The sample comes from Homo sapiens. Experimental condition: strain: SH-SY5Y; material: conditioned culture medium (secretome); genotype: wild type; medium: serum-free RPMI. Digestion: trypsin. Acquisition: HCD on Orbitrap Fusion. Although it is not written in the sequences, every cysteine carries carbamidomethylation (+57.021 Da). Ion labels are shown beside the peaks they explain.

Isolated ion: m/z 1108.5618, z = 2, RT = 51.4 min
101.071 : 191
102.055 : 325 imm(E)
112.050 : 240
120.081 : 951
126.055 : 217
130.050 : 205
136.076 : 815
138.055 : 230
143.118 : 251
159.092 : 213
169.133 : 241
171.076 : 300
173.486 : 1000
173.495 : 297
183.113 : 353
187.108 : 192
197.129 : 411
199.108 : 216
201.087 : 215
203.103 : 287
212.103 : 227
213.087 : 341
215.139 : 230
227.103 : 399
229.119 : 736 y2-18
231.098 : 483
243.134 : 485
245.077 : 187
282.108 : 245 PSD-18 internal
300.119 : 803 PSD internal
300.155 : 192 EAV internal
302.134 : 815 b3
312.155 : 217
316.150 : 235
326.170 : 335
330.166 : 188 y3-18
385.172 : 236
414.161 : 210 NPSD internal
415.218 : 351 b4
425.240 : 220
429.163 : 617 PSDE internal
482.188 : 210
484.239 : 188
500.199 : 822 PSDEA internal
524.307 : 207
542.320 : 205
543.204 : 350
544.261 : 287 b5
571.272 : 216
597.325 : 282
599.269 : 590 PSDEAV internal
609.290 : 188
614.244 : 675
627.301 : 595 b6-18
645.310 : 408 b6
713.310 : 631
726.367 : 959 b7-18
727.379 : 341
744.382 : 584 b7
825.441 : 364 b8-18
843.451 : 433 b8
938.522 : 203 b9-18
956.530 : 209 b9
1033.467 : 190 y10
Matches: {"SDVLETVVLINPSDEAVSTEV": "probable, 90%"}
Calculated monoisotopic mass: 2215.1107 Da
Explained intensity: 42%
Backbone bonds with an ion: 8 of 20
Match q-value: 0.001
Source protein: Microtubule-associated protein 1B (MAP1B, P46821)
Species: Homo sapiens
Precursor neutral mass: 2215.109 Da
Stretches of unproven order: S1-V3, I10-N11, P12-V21